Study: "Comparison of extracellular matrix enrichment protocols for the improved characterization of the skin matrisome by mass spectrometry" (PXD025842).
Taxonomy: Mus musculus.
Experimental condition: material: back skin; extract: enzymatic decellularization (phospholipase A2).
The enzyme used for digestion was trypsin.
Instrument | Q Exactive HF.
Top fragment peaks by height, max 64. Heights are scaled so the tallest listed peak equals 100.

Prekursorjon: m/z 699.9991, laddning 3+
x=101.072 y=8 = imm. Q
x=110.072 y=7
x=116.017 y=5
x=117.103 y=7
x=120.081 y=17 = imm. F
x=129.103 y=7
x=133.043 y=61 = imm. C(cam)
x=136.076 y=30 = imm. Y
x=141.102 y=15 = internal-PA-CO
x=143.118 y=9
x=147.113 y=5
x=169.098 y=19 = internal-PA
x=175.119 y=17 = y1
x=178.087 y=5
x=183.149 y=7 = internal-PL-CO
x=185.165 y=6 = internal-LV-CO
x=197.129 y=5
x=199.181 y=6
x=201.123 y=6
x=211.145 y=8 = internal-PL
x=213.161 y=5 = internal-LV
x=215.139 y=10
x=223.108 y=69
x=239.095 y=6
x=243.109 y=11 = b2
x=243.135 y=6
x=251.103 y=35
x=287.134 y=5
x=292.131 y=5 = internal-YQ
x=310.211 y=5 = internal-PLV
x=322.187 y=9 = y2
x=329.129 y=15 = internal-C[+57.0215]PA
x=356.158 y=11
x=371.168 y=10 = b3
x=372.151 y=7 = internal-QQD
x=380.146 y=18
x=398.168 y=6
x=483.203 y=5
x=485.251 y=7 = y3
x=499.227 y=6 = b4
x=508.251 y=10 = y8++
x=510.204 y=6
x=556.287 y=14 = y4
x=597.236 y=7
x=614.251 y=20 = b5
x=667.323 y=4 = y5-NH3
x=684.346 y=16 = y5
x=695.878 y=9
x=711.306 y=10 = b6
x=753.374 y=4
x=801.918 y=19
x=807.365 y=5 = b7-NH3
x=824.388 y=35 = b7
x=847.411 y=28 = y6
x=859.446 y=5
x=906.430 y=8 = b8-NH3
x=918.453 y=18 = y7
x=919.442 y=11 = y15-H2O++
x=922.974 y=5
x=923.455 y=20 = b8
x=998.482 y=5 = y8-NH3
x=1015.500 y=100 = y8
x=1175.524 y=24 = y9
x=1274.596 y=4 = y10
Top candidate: NQQQDPLVC[+57.0215]PAYQAYFR [0.99]
Mods: carbamidomethylation on C9
Cleavages seen: 15 of 16
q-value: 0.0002
Observed mass: 2096.975 Da
Order taken from the database: N1-Q2